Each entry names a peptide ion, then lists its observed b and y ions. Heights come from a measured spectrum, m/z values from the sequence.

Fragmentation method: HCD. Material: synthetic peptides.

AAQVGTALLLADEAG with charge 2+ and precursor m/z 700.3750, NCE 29
143.081	14	b2
147.076	57	y2
271.140	100	b3
276.119	16	y3
370.208	41	b4
391.146	10	y4
427.230	12	b5
462.183	28	y5
528.278	26	b6
575.267	37	y6
599.315	35	b7
688.351	18	y7
712.399	70	b8
801.435	11	y8
825.483	87	b9
938.567	35	b10
1009.604	18	b11
1124.631	10	b12
1253.674	11	b13

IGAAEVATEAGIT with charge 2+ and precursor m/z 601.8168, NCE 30
120.066	100	y1
171.113	25	b2
233.150	16	y2
242.150	23	b3
290.171	3	y3
313.187	10	b4
361.208	3	y4
442.230	17	b5
541.298	24	b6
612.335	20	b7
713.383	8	b8
761.404	3	y8
842.425	40	b9
913.463	11	b10
970.484	59	b11
1083.568	3	b12

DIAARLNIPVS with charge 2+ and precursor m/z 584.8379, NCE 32
106.050	2	y1
205.118	6	y2
229.118	12	b2
300.155	4	b3
302.171	67	y3
377.714	7	b7 2+
415.255	3	y4
434.256	6	b8 2+
482.782	5	b9 2+
527.294	4	b5
640.378	4	b6
754.421	44	b7
798.483	2	y7
867.505	100	b8
869.520	6	y8
940.557	20	y9
1063.626	2	b10

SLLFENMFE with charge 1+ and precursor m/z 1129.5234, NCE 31
201.123	73	b2
295.129	37	y2
314.207	100	b3
461.276	14	b4
590.318	8	b5
704.361	7	b6
835.402	15	b7

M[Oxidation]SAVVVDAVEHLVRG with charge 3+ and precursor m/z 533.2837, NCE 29
232.140	5	y2
235.075	46	b2
291.180	6	y5 2+
306.112	29	b3
331.209	8	y3
355.701	5	y6 2+
405.180	10	b4
405.235	5	y7 2+
440.754	21	y8 2+
444.293	12	y4
498.267	29	y9 2+
504.249	4	b5
547.801	73	y10 2+
581.352	23	y5
597.336	100	y11 2+
646.870	56	y12 2+
682.388	39	y13 2+
710.394	27	y6
718.344	2	b7
725.904	18	y14 2+
789.381	2	b8
809.463	11	y7
880.500	9	y8
995.527	23	y9
1094.595	14	y10
1193.664	4	y11

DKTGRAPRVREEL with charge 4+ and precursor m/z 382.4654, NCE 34
132.102	5	y1
244.129	2	b2
315.172	1	b6 2+
375.888	3	y9 3+
394.895	11	y10 3+
422.906	7	b11 3+
428.577	100	y11 3+
449.759	4	y7 2+
471.276	18	y12 3+
485.277	5	y8 2+
546.288	2	y4
633.855	7	b11 2+
645.357	2	y5

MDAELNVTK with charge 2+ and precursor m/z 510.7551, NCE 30
147.113	43	y1
247.075	74	b2
248.160	26	y2
318.112	20	b3
347.229	11	y3
447.154	6	b4
461.272	26	y4
574.356	46	y5
703.398	31	y6
774.436	91	y7
889.463	100	y8

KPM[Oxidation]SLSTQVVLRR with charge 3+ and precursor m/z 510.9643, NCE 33
175.119	89	y1
226.155	14	b2
272.190	6	y4 2+
321.724	6	y5 2+
385.753	6	y6 2+
436.277	6	y7 2+
444.304	8	y3
445.226	6	b8 2+
479.793	19	y8 2+
536.335	22	y9 2+
543.373	11	y4
573.307	6	b5
579.851	81	y10 2+
642.441	3	y5
653.369	39	y11 2+
660.339	6	b6
678.887	6	b12 2+
701.895	100	y12 2+
889.445	3	b8

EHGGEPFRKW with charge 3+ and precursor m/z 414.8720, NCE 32
205.097	19	y1
267.109	39	b2
324.130	6	b3
333.192	10	y2
367.211	100	y5 2+
381.152	25	b4
460.243	4	y7 2+
488.754	23	y8 2+
510.194	10	b5
519.759	13	b9 2+
557.283	4	y9 2+
636.362	69	y4
733.414	85	y5
862.457	2	y6
976.500	5	y8

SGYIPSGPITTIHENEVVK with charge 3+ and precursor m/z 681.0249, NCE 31
145.061	2	b2
147.113	10	y1
173.128	1	y3 2+
246.181	9	y2
308.124	88	b3
345.250	3	y3
421.208	6	b4
427.722	2	y7 2+
518.261	2	b5
585.312	4	y10 2+
588.335	4	y5
690.380	10	y12 2+
717.378	6	y6
718.891	24	y13 2+
762.407	19	y14 2+
810.933	100	y15 2+
854.437	17	y7
867.475	6	y16 2+
967.521	6	y8
1068.568	10	y9
1169.616	12	y10
1282.700	2	y11
1379.753	2	y12
1436.774	2	y13
1523.806	2	y14

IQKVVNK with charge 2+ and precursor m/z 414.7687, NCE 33
147.113	49	y1
242.150	31	b2
261.156	53	y2
358.227	4	y6 2+
360.224	57	y3
459.293	54	y4
469.313	13	b4
568.382	3	b5
587.388	100	y5
682.425	3	b6
715.446	38	y6

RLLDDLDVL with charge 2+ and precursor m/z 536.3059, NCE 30
132.102	16	y1
231.170	9	y2
363.711	2	b6 2+
383.277	2	b3
421.224	2	b7 2+
498.303	3	b4
613.330	16	b5
726.414	8	b6
841.441	100	b7
940.510	20	b8

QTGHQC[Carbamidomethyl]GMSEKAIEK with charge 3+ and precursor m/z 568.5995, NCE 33
147.113	100	y1
230.114	12	b2
276.155	48	y2
276.630	5	b5 2+
287.135	2	b3
294.689	11	y5 2+
385.156	6	b7 2+
389.239	20	y3
402.727	33	y7 2+
424.194	15	b4
460.277	40	y4
468.247	7	y8 2+
496.758	11	y9 2+
552.253	16	b5
558.714	3	b10 2+
576.773	22	y10 2+
588.372	37	y5
709.332	13	y12 2+
712.283	3	b6
717.414	24	y6
737.842	42	y13 2+
769.305	5	b7
779.343	13	b14 2+
788.366	23	y14 2+
804.446	76	y7
900.345	4	b8
935.487	10	y8
992.508	21	y9
1116.420	9	b10
1152.539	11	y10

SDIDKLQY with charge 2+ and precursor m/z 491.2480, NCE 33
182.081	92	y1
203.066	98	b2
310.140	23	y2
316.150	12	b3
390.219	6	y6 2+
423.224	15	y3
431.177	18	b4
551.319	24	y4
559.272	7	b5
666.346	100	y5
672.356	34	b6
779.430	45	y6
800.415	16	b7
894.457	9	y7